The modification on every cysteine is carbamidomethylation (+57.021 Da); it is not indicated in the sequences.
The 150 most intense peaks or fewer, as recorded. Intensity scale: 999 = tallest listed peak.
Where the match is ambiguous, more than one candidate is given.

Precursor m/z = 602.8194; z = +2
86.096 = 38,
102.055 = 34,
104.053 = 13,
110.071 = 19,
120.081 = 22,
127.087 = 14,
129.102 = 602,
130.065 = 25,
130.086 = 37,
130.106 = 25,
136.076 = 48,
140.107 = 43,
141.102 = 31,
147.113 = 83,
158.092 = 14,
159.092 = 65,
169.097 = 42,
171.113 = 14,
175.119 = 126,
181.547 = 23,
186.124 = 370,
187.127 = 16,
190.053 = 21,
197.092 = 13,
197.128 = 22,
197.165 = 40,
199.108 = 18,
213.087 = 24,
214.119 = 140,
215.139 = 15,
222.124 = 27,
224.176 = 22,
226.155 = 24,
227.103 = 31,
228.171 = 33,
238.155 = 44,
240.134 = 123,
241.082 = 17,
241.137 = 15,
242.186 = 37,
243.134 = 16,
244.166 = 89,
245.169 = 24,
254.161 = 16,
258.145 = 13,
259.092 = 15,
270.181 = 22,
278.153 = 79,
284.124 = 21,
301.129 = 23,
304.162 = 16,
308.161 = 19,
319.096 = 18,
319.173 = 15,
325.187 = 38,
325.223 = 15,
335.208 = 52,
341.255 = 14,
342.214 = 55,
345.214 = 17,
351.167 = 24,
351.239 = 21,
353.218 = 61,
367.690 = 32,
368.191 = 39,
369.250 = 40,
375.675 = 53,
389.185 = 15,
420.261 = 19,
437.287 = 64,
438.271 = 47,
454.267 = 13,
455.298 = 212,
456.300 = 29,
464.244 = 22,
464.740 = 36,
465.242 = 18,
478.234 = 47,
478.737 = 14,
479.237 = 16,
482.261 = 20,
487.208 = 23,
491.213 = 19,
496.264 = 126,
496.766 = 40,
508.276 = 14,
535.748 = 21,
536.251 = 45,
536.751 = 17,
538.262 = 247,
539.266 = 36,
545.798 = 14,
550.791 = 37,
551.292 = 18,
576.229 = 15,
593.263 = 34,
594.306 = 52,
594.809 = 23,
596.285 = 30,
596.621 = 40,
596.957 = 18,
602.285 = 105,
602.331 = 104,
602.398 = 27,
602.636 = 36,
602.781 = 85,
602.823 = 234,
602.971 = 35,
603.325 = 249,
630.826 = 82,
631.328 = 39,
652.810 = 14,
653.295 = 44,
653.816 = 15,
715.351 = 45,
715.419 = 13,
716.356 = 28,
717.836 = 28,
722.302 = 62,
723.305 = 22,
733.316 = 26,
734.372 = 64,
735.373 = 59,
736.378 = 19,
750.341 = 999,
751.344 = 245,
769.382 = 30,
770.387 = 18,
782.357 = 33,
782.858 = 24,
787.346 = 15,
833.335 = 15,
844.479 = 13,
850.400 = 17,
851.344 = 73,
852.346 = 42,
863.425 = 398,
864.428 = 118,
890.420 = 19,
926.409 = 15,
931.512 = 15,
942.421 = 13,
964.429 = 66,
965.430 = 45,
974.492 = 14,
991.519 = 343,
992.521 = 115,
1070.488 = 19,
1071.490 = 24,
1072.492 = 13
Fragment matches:
y1 +R	175.119
y2 +E	304.162
y4 +AY	538.262
y5 +D	653.295
y6 +P	750.341
y6^2	375.675
y7 +L	863.425
y8 +K	991.519
y8^2	496.264
y9^2 +V	545.798
b2 +NV	214.119
b3 +K	342.214
b4 +L	455.298
y1-17	158.092
y6-17	733.316
y8-17	974.492
b2-17	197.092
b3-17	325.187
b4-18	437.287
b4-17	438.271
a2	186.124
precursor-17^2	594.306
precursor^2	602.823
internal PD	213.087
internal VK	228.171
internal KL	242.186
internal PDA	284.124
internal VKL	341.255
internal KLPD	454.267
internal PDAYE	576.229
immonium L/I	86.096
immonium E	102.055
immonium Y	136.076
a2 isotope	187.127
b4 isotope	456.300
y8^2 isotope	496.766
y4 isotope	539.266
precursor-17^2 isotope	594.809
precursor^2 isotope	603.325
y6 isotope	751.344
y7 isotope	864.428
y8 isotope	992.521
Rank 1: NVKLPDAYER - confident
Formula: C53H85N15O17 | Precursor error: -0.4 ppm | Explained intensity: 54% | Backbone bonds with an ion: 8 of 9 | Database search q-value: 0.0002 | Protein match: Glucose-6-phosphate 1-dehydrogenase (G6PD, P11413) | Location: 430-439 | Species: Homo sapiens
Looks chimeric with: RPKEEEWDPEYTPK, 3+, precursor 601.96. Ions: y1 147.113, y2 244.166, b2 254.161, y3 345.214, y4 508.276, y6 734.372, b6 769.382, b8 1070.488

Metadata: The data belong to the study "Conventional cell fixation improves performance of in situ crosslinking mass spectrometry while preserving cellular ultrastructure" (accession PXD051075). The study covers Escherichia coli and Homo sapiens. Recorded for this sample: strain: A549; material: cells; treatment: no fixation; dose: 1 mM labeling reagent; time: 30 min labeling; medium: Ham's F-12K with 10% FBS. The protease used was trypsin. Spectra were recorded on Orbitrap Eclipse using HCD fragmentation.